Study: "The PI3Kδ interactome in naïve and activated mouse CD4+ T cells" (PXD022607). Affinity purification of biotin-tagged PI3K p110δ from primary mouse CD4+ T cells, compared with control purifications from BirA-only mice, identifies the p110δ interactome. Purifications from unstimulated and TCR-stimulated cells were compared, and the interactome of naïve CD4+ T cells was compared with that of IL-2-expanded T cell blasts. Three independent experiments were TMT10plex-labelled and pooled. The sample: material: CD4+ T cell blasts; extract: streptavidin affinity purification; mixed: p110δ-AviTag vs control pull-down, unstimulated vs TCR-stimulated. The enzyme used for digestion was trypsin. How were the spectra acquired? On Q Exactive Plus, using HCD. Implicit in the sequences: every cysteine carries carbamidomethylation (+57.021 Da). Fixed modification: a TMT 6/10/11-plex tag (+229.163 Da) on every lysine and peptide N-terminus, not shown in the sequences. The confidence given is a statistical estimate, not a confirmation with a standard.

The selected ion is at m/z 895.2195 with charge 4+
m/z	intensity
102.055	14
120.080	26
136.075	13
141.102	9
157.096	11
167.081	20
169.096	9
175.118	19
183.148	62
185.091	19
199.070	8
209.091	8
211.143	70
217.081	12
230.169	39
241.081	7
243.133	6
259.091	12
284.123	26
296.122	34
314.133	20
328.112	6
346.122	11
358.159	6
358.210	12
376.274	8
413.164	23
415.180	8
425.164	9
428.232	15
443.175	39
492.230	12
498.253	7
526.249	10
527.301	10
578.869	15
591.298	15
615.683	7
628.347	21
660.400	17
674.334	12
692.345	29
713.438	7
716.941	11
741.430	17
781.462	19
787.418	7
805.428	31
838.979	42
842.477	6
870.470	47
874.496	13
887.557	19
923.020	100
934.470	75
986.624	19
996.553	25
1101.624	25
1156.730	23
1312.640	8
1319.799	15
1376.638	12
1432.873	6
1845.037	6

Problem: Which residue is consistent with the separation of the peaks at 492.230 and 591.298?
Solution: Gap: 99.068 | Match: valine (V) | Residue mass: 99.068

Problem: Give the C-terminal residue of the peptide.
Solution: Arginine (R)

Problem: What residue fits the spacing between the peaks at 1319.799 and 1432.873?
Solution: The two peaks differ by 113.074; this matches leucine or isoleucine (L/I), residue mass 113.084.

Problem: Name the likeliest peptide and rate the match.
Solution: M[+15.9949]DVTIEPSEEPLFPADELYGIVGANLKR (confidence 0.99)

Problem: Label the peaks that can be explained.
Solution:
- imm E, 102.055
- imm F, 120.080
- imm Y, 136.075
- int(PA-CO), 141.102
- int(VG), 157.096
- int(PS-H2O), 167.081
- int(PA), 169.096
- y1, 175.118
- int(PL-CO), 183.148
- int(PS), 185.091
- int(SE-H2O), 199.070
- int(PL), 211.143
- int(SE), 217.081
- whole tag, 230.169
- int(EE-H2O), 241.081
- int(IE), 243.133
- int(EE), 259.091
- int(PAD), 284.123
- int(EPS-H2O), 296.122
- int(EPS), 314.133
- int(SEE-H2O), 328.112
- int(SEE), 346.122
- int(DEL), 358.159
- int(PLF), 358.210
- int(PADE), 413.164
- b2-CH4SO, 428.232
- int(EPSE), 443.175
- b2, 492.230
- int(PADEL), 526.249
- b3-CH4SO, 527.301
- y9++, 578.869
- b3, 591.298
- y15+++, 615.683
- b4-CH4SO, 628.347
- y10++, 660.400
- b4-H2O, 674.334
- b4, 692.345
- y11++, 716.941
- b5-CH4SO, 741.430
- y12++, 781.462
- b5-H2O, 787.418
- b5, 805.428
- y13++, 838.979
- b6-CH4SO, 870.470
- y14++, 874.496
- y6, 887.557
- y15++, 923.020
- b6, 934.470
- y7, 986.624
- y16++, 996.553
- y18++, 1101.624
- y9, 1156.730
- b10-CH4SO, 1312.640
- y10, 1319.799
- b10, 1376.638
- y11, 1432.873
- y15, 1845.037

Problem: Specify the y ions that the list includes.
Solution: y1, y6, y7, y9, y10, y11, y12, y13, y14, y15, y16 and y18.

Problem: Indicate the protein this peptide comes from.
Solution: Methylcrotonoyl-CoA carboxylase beta chain, mitochondrial (Mccc2, Q3ULD5), residues 300 to 327.

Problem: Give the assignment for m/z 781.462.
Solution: Peak m/z 781.462 -> y12++: the last 12 residues (ELYGIVGANLKR), charge 2+.